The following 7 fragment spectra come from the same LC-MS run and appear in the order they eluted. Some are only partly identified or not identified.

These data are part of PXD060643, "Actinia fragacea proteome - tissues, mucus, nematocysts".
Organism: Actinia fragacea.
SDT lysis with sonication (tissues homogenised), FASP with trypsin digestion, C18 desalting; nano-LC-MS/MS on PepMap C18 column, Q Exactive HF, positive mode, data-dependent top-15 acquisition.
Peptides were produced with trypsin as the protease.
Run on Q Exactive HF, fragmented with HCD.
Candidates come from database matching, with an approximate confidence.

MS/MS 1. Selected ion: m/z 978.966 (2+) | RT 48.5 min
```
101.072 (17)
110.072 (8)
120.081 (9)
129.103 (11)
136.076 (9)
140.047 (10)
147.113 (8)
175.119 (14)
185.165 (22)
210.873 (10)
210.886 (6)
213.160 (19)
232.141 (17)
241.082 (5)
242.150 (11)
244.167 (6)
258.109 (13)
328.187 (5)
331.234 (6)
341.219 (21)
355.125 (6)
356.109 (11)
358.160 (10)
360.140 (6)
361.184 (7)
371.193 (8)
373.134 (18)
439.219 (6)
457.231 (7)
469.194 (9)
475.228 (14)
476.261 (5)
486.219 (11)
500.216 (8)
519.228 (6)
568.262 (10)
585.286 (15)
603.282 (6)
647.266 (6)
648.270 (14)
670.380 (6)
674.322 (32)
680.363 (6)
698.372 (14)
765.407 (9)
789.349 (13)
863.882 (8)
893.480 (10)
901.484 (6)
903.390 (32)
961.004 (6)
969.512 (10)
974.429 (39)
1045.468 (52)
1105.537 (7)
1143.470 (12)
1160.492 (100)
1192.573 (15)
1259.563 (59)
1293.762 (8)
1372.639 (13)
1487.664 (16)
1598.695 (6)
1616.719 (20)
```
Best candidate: VLQEDLVDAANN(deam)AQNEGR, probability 0.98
Peaks accounted for:
```
101.072 (17) <immonium Q>
110.072 (8) <none>
120.081 (9) <none>
129.103 (11) <none>
136.076 (9) <none>
140.047 (10) <none>
147.113 (8) <none>
175.119 (14) <y1>
185.165 (22) <a2>
210.873 (10) <none>
210.886 (6) <none>
213.160 (19) <b2>
232.141 (17) <y2>
241.082 (5) <none>
242.150 (11) <int(LQ)>
244.167 (6) <none>
258.109 (13) <int(QE)>
328.187 (5) <int(DLV)>
331.234 (6) <none>
341.219 (21) <b3>
355.125 (6) <int(QED-H2O)>
356.109 (11) <none>
358.160 (10) <int(EDL)>
360.140 (6) <none>
361.184 (7) <y3>
371.193 (8) <int(LQE)>
373.134 (18) <int(QED)>
439.219 (6) <none>
457.231 (7) <int(EDLV)>
469.194 (9) <none>
475.228 (14) <y4>
476.261 (5) <none>
486.219 (11) <int(LQED)>
500.216 (8) <none>
519.228 (6) <none>
568.262 (10) <b5-NH3>
585.286 (15) <b5>
603.282 (6) <y5>
647.266 (6) <none>
648.270 (14) <none>
670.380 (6) <a6>
674.322 (32) <y6>
680.363 (6) <b6-H2O>
698.372 (14) <b6>
765.407 (9) <none>
789.349 (13) <y7>
863.882 (8) <y16-H2O²⁺>
893.480 (10) <none>
901.484 (6) <none>
903.390 (32) <y8>
961.004 (6) <none>
969.512 (10) <none>
974.429 (39) <y9>
1045.468 (52) <y10>
1105.537 (7) <none>
1143.470 (12) <y11-NH3>
1160.492 (100) <y11>
1192.573 (15) <none>
1259.563 (59) <y12>
1293.762 (8) <none>
1372.639 (13) <y13>
1487.664 (16) <y14>
1598.695 (6) <y15-H2O>
1616.719 (20) <y15>
```

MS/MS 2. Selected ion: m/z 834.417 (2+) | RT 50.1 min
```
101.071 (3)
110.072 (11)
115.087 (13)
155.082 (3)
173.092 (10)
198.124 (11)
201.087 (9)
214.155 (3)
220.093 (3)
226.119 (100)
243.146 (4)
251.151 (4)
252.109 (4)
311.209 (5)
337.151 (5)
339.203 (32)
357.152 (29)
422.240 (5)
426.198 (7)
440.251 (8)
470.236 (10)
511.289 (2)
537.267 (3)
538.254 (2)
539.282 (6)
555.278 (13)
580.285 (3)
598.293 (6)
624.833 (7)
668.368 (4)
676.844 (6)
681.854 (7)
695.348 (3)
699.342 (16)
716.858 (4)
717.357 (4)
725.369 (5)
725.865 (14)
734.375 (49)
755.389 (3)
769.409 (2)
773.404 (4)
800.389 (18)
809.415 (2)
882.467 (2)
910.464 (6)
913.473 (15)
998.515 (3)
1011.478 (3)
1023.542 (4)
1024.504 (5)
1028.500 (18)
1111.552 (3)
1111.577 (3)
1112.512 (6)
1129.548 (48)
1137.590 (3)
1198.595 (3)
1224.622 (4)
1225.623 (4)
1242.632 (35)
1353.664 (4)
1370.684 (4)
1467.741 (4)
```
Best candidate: AEPQITDLTTQLHNS, probability 0.99
Peaks accounted for:
```
101.071 (3) <immonium Q>
110.072 (11) <immonium H>
115.087 (13) <none>
155.082 (3) <none>
173.092 (10) <a2>
198.124 (11) <int(PQ-CO)>
201.087 (9) <b2>
214.155 (3) <none>
220.093 (3) <y2>
226.119 (100) <int(PQ)>
243.146 (4) <none>
251.151 (4) <int(LH)>
252.109 (4) <int(HN)>
311.209 (5) <none>
337.151 (5) <none>
339.203 (32) <int(PQI)>
357.152 (29) <y3>
422.240 (5) <none>
426.198 (7) <b4>
440.251 (8) <int(PQIT)>
470.236 (10) <y4>
511.289 (2) <a5>
537.267 (3) <none>
538.254 (2) <none>
539.282 (6) <b5>
555.278 (13) <int(PQITD)>
580.285 (3) <y5-H2O>
598.293 (6) <y5>
624.833 (7) <none>
668.368 (4) <none>
676.844 (6) <y12-H2O²⁺>
681.854 (7) <none>
695.348 (3) <none>
699.342 (16) <y6>
716.858 (4) <none>
717.357 (4) <none>
725.369 (5) <y13-H2O²⁺>
725.865 (14) <y13-NH3²⁺>
734.375 (49) <y13²⁺>
755.389 (3) <none>
769.409 (2) <none>
773.404 (4) <none>
800.389 (18) <y7>
809.415 (2) <none>
882.467 (2) <none>
910.464 (6) <none>
913.473 (15) <y8>
998.515 (3) <none>
1011.478 (3) <y9-NH3>
1023.542 (4) <none>
1024.504 (5) <none>
1028.500 (18) <y9>
1111.552 (3) <none>
1111.577 (3) <none>
1112.512 (6) <y10-NH3>
1129.548 (48) <y10>
1137.590 (3) <none>
1198.595 (3) <b11>
1224.622 (4) <y11-H2O>
1225.623 (4) <y11-H2O isotope>
1242.632 (35) <y11>
1353.664 (4) <y12-NH3>
1370.684 (4) <y12>
1467.741 (4) <y13>
```

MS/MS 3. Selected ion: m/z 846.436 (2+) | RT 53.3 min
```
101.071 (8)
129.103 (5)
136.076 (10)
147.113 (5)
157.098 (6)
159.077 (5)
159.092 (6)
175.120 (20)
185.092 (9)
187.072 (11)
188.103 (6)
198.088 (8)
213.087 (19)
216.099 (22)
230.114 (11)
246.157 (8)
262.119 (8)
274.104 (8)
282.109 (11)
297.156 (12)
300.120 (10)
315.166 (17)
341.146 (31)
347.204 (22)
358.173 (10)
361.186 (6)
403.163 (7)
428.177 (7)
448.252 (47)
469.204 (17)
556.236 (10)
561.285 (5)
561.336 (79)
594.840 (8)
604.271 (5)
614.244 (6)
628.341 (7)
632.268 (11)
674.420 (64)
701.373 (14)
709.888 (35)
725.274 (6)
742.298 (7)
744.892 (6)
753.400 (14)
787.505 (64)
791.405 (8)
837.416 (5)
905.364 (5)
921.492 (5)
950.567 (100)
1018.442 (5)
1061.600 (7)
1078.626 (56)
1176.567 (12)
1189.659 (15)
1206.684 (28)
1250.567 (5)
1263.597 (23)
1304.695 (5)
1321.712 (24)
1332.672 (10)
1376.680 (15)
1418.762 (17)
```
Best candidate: AN(deam)SPDQQYLILTTAR, probability 0.98
Peaks accounted for:
```
101.071 (8) <immonium Q>
129.103 (5) <none>
136.076 (10) <immonium Y>
147.113 (5) <none>
157.098 (6) <int(SP-CO)>
159.077 (5) <a2>
159.092 (6) <none>
175.120 (20) <y1>
185.092 (9) <int(SP)>
187.072 (11) <b2>
188.103 (6) <none>
198.088 (8) <none>
213.087 (19) <int(PD)>
216.099 (22) <none>
230.114 (11) <none>
246.157 (8) <y2>
262.119 (8) <none>
274.104 (8) <b3>
282.109 (11) <int(N(deam)SP-H2O)>
297.156 (12) <none>
300.120 (10) <int(N(deam)SP)>
315.166 (17) <none>
341.146 (31) <int(PDQ)>
347.204 (22) <y3>
358.173 (10) <none>
361.186 (6) <none>
403.163 (7) <none>
428.177 (7) <int(SPDQ)>
448.252 (47) <y4>
469.204 (17) <int(PDQQ)>
556.236 (10) <none>
561.285 (5) <none>
561.336 (79) <y5>
594.840 (8) <y10-H2O²⁺>
604.271 (5) <none>
614.244 (6) <b6>
628.341 (7) <none>
632.268 (11) <int(PDQQY)>
674.420 (64) <y6>
701.373 (14) <y12-NH3²⁺>
709.888 (35) <y12²⁺>
725.274 (6) <b7-NH3>
742.298 (7) <b7>
744.892 (6) <y13-NH3²⁺>
753.400 (14) <y13²⁺>
787.505 (64) <y7>
791.405 (8) <none>
837.416 (5) <none>
905.364 (5) <b8>
921.492 (5) <none>
950.567 (100) <y8>
1018.442 (5) <b9>
1061.600 (7) <y9-NH3>
1078.626 (56) <y9>
1176.567 (12) <none>
1189.659 (15) <y10-NH3>
1206.684 (28) <y10>
1250.567 (5) <none>
1263.597 (23) <none>
1304.695 (5) <y11-NH3>
1321.712 (24) <y11>
1332.672 (10) <none>
1376.680 (15) <none>
1418.762 (17) <y12>
```

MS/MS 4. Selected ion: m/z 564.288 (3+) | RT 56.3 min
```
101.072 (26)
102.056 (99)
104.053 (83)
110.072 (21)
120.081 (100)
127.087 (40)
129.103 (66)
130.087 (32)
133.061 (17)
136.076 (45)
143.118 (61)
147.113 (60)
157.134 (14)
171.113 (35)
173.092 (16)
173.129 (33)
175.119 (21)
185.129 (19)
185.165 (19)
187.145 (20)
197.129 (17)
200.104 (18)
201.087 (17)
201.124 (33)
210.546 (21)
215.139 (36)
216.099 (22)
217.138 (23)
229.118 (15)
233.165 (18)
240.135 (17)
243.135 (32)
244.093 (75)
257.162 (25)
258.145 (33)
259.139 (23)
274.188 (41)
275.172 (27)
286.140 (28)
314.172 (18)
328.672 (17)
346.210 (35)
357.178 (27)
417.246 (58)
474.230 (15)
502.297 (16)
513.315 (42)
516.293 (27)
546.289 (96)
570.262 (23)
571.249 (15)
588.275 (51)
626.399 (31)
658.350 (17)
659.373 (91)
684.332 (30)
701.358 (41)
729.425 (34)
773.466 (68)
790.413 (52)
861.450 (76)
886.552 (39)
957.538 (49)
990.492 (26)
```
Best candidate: (carb)-SKNTNLEAMLEAAQK, probability 0.85
Peaks accounted for:
```
101.072 (26) <immonium Q>
102.056 (99) <immonium E>
104.053 (83) <immonium M>
110.072 (21) <none>
120.081 (100) <none>
127.087 (40) <none>
129.103 (66) <y1-H2O>
130.087 (32) <y1-NH3>
133.061 (17) <none>
136.076 (45) <none>
143.118 (61) <none>
147.113 (60) <y1>
157.134 (14) <none>
171.113 (35) <none>
173.092 (16) <none>
173.129 (33) <none>
175.119 (21) <none>
185.129 (19) <none>
185.165 (19) <none>
187.145 (20) <none>
197.129 (17) <none>
200.104 (18) <none>
201.087 (17) <none>
201.124 (33) <none>
210.546 (21) <none>
215.139 (36) <none>
216.099 (22) <none>
217.138 (23) <none>
229.118 (15) <none>
233.165 (18) <none>
240.135 (17) <none>
243.135 (32) <none>
244.093 (75) <none>
257.162 (25) <y2-H2O>
258.145 (33) <y2-NH3>
259.139 (23) <b2>
274.188 (41) <none>
275.172 (27) <y2>
286.140 (28) <none>
314.172 (18) <int(LEA)>
328.672 (17) <none>
346.210 (35) <y3>
357.178 (27) <int(NLE)>
417.246 (58) <y4>
474.230 (15) <b4>
502.297 (16) <none>
513.315 (42) <none>
516.293 (27) <none>
546.289 (96) <y5>
570.262 (23) <b5-H2O>
571.249 (15) <b5-NH3>
588.275 (51) <b5>
626.399 (31) <none>
658.350 (17) <none>
659.373 (91) <y6>
684.332 (30) <b6-NH3>
701.358 (41) <b6>
729.425 (34) <none>
773.466 (68) <none>
790.413 (52) <y7>
861.450 (76) <y8>
886.552 (39) <none>
957.538 (49) <none>
990.492 (26) <y9>
```

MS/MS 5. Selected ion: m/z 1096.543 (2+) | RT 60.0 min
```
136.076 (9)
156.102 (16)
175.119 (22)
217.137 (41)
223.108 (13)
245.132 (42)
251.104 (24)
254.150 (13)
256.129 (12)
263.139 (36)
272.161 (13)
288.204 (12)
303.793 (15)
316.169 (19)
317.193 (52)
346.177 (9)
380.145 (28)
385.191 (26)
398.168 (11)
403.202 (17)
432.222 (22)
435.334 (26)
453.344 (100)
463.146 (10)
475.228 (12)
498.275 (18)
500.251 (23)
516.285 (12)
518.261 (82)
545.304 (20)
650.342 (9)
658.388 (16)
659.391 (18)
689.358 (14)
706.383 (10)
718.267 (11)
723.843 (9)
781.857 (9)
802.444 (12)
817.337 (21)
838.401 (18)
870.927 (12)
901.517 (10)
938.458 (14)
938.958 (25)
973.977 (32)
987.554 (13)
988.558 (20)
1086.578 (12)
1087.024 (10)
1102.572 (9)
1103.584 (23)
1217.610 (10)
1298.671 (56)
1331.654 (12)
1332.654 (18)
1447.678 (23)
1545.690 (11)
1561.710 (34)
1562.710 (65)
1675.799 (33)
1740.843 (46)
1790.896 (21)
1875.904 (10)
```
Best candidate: MIASLLDDN(deam)DDSNKLLDAAR at M+1, probability 0.80; MIASLLDDNDDSN(deam)KLLDAAR at M+1, probability 0.10
Peaks accounted for for the leading candidate:
```
136.076 (9) <none>
156.102 (16) <none>
175.119 (22) <y1>
217.137 (41) <a2>
223.108 (13) <none>
245.132 (42) <b2>
251.104 (24) <none>
254.150 (13) <int(IAS-H2O)>
256.129 (12) <none>
263.139 (36) <none>
272.161 (13) <int(IAS)>
288.204 (12) <none>
303.793 (15) <none>
316.169 (19) <b3>
317.193 (52) <y3>
346.177 (9) <none>
380.145 (28) <none>
385.191 (26) <b4-H2O>
398.168 (11) <none>
403.202 (17) <b4>
432.222 (22) <y4>
435.334 (26) <none>
453.344 (100) <none>
463.146 (10) <none>
475.228 (12) <none>
498.275 (18) <b5-H2O>
500.251 (23) <none>
516.285 (12) <b5>
518.261 (82) <none>
545.304 (20) <y5>
650.342 (9) <none>
658.388 (16) <y6>
659.391 (18) <y6 isotope>
689.358 (14) <none>
706.383 (10) <none>
718.267 (11) <none>
723.843 (9) <none>
781.857 (9) <y14²⁺>
802.444 (12) <none>
817.337 (21) <none>
838.401 (18) <y15²⁺>
870.927 (12) <none>
901.517 (10) <none>
938.458 (14) <y17²⁺>
938.958 (25) <y17²⁺ isotope>
973.977 (32) <y18²⁺>
987.554 (13) <y9>
988.558 (20) <y9 isotope>
1086.578 (12) <none>
1087.024 (10) <parent-H2O²⁺>
1102.572 (9) <y10>
1103.584 (23) <y10 isotope>
1217.610 (10) <y11>
1298.671 (56) <none>
1331.654 (12) <none>
1332.654 (18) <y12>
1447.678 (23) <y13>
1545.690 (11) <y14-NH3>
1561.710 (34) <none>
1562.710 (65) <y14>
1675.799 (33) <y15>
1740.843 (46) <none>
1790.896 (21) <none>
1875.904 (10) <y17>
```

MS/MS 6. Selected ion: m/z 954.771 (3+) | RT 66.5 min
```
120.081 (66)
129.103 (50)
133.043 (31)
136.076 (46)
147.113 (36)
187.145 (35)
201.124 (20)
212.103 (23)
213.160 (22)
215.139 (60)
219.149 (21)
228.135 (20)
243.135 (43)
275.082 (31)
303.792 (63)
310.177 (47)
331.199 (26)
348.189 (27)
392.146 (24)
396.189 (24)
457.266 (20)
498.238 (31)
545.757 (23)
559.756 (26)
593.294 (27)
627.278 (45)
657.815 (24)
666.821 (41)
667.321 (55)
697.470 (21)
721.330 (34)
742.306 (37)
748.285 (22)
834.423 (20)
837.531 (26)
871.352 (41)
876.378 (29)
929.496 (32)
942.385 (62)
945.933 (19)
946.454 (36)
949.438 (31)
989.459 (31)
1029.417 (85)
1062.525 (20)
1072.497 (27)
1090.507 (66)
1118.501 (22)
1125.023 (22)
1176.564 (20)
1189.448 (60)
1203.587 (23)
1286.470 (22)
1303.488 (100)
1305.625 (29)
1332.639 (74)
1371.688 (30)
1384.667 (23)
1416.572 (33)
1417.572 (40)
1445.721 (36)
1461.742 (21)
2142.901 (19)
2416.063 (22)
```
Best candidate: ITC(cam)EEDKLTLEILNC(cam)SAEDEGMYK at M+1, probability 0.99
Peaks accounted for:
```
120.081 (66) <none>
129.103 (50) <y1-H2O>
133.043 (31) <immonium C(cam)>
136.076 (46) <immonium Y>
147.113 (36) <y1>
187.145 (35) <a2>
201.124 (20) <none>
212.103 (23) <none>
213.160 (22) <none>
215.139 (60) <b2>
219.149 (21) <none>
228.135 (20) <int(LN)>
243.135 (43) <int(LE)>
275.082 (31) <int(NC(cam))>
303.792 (63) <none>
310.177 (47) <y2>
331.199 (26) <none>
348.189 (27) <none>
392.146 (24) <none>
396.189 (24) <none>
457.266 (20) <int(LTLE)>
498.238 (31) <y4>
545.757 (23) <b9²⁺>
559.756 (26) <none>
593.294 (27) <b10-H2O²⁺>
627.278 (45) <y5>
657.815 (24) <b11-H2O²⁺>
666.821 (41) <b11²⁺>
667.321 (55) <b11²⁺ isotope>
697.470 (21) <none>
721.330 (34) <none>
742.306 (37) <y6>
748.285 (22) <b6>
834.423 (20) <none>
837.531 (26) <none>
871.352 (41) <y7>
876.378 (29) <b7>
929.496 (32) <none>
942.385 (62) <y8>
945.933 (19) <none>
946.454 (36) <none>
949.438 (31) <none>
989.459 (31) <b8>
1029.417 (85) <y9>
1062.525 (20) <none>
1072.497 (27) <b9-H2O>
1090.507 (66) <b9>
1118.501 (22) <none>
1125.023 (22) <none>
1176.564 (20) <none>
1189.448 (60) <y10>
1203.587 (23) <b10>
1286.470 (22) <y11-NH3>
1303.488 (100) <y11>
1305.625 (29) <none>
1332.639 (74) <b11>
1371.688 (30) <none>
1384.667 (23) <none>
1416.572 (33) <y12>
1417.572 (40) <y12 isotope>
1445.721 (36) <b12>
1461.742 (21) <none>
2142.901 (19) <none>
2416.063 (22) <none>
```

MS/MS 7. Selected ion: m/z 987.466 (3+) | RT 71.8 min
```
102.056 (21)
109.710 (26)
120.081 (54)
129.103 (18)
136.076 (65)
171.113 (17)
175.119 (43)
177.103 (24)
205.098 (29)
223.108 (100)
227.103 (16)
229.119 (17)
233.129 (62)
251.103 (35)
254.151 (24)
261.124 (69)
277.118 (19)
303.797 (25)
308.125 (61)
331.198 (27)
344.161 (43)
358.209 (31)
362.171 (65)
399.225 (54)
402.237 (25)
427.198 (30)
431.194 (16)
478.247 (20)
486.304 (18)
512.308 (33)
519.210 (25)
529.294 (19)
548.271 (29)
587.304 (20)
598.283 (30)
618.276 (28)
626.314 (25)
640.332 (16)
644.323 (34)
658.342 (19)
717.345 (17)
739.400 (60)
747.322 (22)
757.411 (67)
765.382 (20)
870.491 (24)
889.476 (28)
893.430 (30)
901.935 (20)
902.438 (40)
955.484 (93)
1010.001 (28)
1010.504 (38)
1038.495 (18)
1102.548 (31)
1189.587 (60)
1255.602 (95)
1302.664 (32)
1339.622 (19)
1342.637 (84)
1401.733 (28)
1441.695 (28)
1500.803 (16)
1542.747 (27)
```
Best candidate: SYGFEVEEPEYEVVLSFPQEDKPNK at M+1, probability 0.90
Peaks accounted for:
```
102.056 (21) <immonium E>
109.710 (26) <none>
120.081 (54) <immonium F>
129.103 (18) <y1-H2O>
136.076 (65) <immonium Y>
171.113 (17) <none>
175.119 (43) <none>
177.103 (24) <none>
205.098 (29) <none>
223.108 (100) <a2>
227.103 (16) <none>
229.119 (17) <none>
233.129 (62) <none>
251.103 (35) <b2>
254.151 (24) <none>
261.124 (69) <none>
277.118 (19) <none>
303.797 (25) <none>
308.125 (61) <b3>
331.198 (27) <none>
344.161 (43) <none>
358.209 (31) <y3>
362.171 (65) <none>
399.225 (54) <none>
402.237 (25) <none>
427.198 (30) <none>
431.194 (16) <none>
478.247 (20) <y8²⁺>
486.304 (18) <y4>
512.308 (33) <none>
519.210 (25) <int(EPEY)>
529.294 (19) <none>
548.271 (29) <none>
587.304 (20) <none>
598.283 (30) <int(PQEDK)>
618.276 (28) <int(PEYEV)>
626.314 (25) <none>
640.332 (16) <none>
644.323 (34) <none>
658.342 (19) <none>
717.345 (17) <int(PEYEVV)>
739.400 (60) <none>
747.322 (22) <none>
757.411 (67) <none>
765.382 (20) <none>
870.491 (24) <none>
889.476 (28) <none>
893.430 (30) <none>
901.935 (20) <none>
902.438 (40) <none>
955.484 (93) <y8>
1010.001 (28) <y17²⁺>
1010.504 (38) <y17²⁺ isotope>
1038.495 (18) <none>
1102.548 (31) <y9>
1189.587 (60) <y10>
1255.602 (95) <none>
1302.664 (32) <y11>
1339.622 (19) <none>
1342.637 (84) <none>
1401.733 (28) <y12>
1441.695 (28) <none>
1500.803 (16) <y13>
1542.747 (27) <none>
```